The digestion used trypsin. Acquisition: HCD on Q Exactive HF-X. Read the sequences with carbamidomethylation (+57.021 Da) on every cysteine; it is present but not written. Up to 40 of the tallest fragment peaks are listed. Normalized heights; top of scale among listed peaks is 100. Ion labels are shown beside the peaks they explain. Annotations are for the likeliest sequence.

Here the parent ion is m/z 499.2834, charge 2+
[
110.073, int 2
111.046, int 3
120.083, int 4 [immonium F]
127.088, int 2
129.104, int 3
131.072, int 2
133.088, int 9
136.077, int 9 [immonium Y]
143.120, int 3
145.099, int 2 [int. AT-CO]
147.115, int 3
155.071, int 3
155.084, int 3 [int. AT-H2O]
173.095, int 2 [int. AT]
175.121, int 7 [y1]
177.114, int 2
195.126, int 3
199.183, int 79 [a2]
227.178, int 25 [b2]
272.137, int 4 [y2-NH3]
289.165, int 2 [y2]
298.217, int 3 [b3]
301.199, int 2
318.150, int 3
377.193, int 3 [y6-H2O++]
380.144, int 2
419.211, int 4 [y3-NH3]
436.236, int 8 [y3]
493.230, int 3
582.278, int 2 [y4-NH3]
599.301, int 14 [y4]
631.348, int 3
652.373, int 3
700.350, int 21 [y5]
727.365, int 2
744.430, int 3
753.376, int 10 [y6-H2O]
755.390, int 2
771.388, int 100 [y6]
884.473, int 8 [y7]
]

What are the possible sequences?
LIATYFNR - confident, 99%

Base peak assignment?
It is y6 at m/z 771.388: the last 6 residues (ATYFNR), charge 1+.

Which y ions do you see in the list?
y1, y2, y3, y4, y5, y6 and y7.

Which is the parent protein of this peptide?
Aspartokinase (RAK27_01810, A0AAW9JV98, Carnobacterium maltaromaticum), residues 126 to 133.

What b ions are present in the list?
b2 and b3.